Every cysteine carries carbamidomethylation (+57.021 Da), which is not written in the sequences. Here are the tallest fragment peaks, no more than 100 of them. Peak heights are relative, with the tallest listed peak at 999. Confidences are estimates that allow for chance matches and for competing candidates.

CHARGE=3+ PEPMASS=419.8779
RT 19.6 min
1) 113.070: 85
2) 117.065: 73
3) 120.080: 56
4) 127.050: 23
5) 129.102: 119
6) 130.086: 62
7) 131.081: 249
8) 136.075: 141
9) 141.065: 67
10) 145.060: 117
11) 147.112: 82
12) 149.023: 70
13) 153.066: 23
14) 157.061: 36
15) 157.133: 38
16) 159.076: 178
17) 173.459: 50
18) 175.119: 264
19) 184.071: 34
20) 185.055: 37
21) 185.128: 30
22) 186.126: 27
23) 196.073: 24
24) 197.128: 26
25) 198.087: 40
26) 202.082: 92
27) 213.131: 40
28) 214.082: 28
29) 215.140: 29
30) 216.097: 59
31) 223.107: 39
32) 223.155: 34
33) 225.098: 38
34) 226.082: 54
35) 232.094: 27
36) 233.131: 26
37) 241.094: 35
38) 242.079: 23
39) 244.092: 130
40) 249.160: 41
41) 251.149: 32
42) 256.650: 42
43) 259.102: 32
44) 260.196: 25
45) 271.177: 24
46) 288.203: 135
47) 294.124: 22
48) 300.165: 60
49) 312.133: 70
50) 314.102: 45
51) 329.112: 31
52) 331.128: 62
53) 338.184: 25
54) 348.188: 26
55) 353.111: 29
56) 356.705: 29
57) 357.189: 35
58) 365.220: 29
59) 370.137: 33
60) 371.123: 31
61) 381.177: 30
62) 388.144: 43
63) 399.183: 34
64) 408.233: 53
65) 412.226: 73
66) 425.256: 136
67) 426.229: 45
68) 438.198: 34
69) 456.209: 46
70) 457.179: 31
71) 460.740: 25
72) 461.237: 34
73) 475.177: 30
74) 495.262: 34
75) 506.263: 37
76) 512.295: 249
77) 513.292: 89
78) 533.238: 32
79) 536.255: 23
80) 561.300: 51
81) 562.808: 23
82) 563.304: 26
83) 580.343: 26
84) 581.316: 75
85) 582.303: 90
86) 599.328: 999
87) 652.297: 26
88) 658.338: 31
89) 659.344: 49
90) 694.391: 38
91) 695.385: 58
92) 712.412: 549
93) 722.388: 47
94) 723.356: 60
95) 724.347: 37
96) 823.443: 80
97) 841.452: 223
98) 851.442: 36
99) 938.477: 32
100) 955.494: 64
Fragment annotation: y1 +R at 175.12, y2 +I at 288.20, y3 +H at 425.26, y3^2+ at 213.13, y4 +S at 512.30, y4^2+ at 256.65, y5 +S at 599.33, y5^2+ at 300.17, y6 +L at 712.41, y6^2+ at 356.71, y7 +E at 841.45, y8 +N at 955.49, b2 +AS at 159.08, b3 +G at 216.10, y2-NH3 at 271.18, y3-NH3 at 408.23, y4-NH3 at 495.26, y5-H2O at 581.32, y5-NH3 at 582.30, y6-H2O at 694.39, y6-NH3 at 695.39, y7-H2O at 823.44, y7-H2O^2+ at 412.23, y8-NH3 at 938.48, b2-H2O at 141.07, b3-H2O at 198.09, a2 at 131.08, SG-CO internal at 117.07, SG-H2O internal at 127.05, SG internal at 145.06, SN-H2O internal at 184.07, SN internal at 202.08, SGS-H2O internal at 214.08, HI-CO internal at 223.16, SH internal at 225.10, NE-H2O internal at 226.08, SGS internal at 232.09, GSN-H2O internal at 241.09, NE internal at 244.09, HI internal at 251.15, GSN internal at 259.10, SHI internal at 338.18, GSNE internal at 388.14
Putative IDs: {"ASGSNELSSHIR": "99%"}
PTMs: none; Theoretical neutral mass: 1256.6109 Da; Cleavages seen: 10 of 11; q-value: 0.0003; From protein: ATPase AAA-type core domain-containing protein (HMPREF0397_1131, D5RD46); Protein's organism: Fusobacterium nucleatum; Measured neutral mass: 1256.612 Da

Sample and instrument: Sampled organism(s): Fusobacterium nucleatum subsp. nucleatum ATCC 23726. Sample details: strain: ATCC 23726. The proteins underwent trypsin digestion. The instrument in this experiment was Orbitrap Fusion; ions were fragmented by HCD.